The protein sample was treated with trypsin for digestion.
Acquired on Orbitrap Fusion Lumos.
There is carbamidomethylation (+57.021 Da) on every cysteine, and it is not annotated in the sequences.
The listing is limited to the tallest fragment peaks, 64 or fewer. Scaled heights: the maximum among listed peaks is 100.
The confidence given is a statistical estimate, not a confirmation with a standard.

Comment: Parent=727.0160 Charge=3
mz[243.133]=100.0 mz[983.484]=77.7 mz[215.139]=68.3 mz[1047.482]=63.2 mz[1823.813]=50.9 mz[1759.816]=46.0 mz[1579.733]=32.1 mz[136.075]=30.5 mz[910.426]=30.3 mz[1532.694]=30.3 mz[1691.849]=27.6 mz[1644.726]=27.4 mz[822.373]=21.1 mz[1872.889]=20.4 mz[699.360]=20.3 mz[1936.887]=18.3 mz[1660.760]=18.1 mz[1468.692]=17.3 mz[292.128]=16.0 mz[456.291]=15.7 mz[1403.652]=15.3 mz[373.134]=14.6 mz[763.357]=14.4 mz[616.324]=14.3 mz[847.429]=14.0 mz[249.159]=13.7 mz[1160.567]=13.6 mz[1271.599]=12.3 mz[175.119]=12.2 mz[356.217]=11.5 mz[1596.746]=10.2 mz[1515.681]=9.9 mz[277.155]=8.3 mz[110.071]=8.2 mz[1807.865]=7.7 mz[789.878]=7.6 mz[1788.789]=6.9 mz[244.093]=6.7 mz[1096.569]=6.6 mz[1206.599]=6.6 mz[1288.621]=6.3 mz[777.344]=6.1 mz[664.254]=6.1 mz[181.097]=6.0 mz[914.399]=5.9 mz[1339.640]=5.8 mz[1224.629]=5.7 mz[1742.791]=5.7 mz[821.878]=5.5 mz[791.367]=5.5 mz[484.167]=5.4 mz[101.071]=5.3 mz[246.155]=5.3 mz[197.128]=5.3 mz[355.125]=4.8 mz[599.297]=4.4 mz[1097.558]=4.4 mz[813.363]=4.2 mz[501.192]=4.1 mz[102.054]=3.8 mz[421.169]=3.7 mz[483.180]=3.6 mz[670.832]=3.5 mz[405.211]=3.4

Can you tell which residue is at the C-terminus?
Arginine [R].

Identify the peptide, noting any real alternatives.
LEIYQEDQIHFM(+15.99)CPLAR
Reliability: near certain, 99%

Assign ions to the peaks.
ion	m/z
y1+ +R	175.119
y2+ +A	246.155
y4+ +PL	456.291
y5+ +C	616.324
y6+ +M(+15.99)	763.357
y7+ +F	910.426
y8+ +H	1047.482
y9+ +I	1160.567
y10+ +Q	1288.621
y11+ +D	1403.652
y12+ +E	1532.694
y13+ +Q	1660.760
y14+ +Y	1823.813
y15+ +I	1936.887
b2+ +LE	243.133
b3+ +I	356.217
y5-NH3+	599.297
y6-CH4SO+	699.360
y8-CH4SO+	983.484
y9-CH4SO+	1096.569
y10-CH4SO+	1224.629
y10-NH3+	1271.599
y12-CH4SO+	1468.692
y12-NH3+	1515.681
y13-CH4SO+	1596.746
y13-H2O++	821.878
y13-NH3++	822.373
y14-CH4SO+	1759.816
y15-CH4SO+	1872.889
a2+	215.139
DQ internal	244.093
IY-CO internal	249.159
IY internal	277.155
YQ internal	292.128
QED-H2O internal	355.125
QED internal	373.134
IYQ internal	405.211
YQE internal	421.169
QEDQ internal	501.192
immonium Q	101.071
immonium E	102.054
immonium H	110.071
immonium Y	136.075

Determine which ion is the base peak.
m/z 243.133 is due to b2+, that is, the first 2 residues (LE), charge 1+.

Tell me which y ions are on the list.
y1, y2, y4, y5, y6, y7, y8, y9, y10, y11, y12, y13, y14 and y15.

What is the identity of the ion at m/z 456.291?
Ion y4+ is the peak at m/z 456.291: the last 4 residues (PLAR), charge 1+.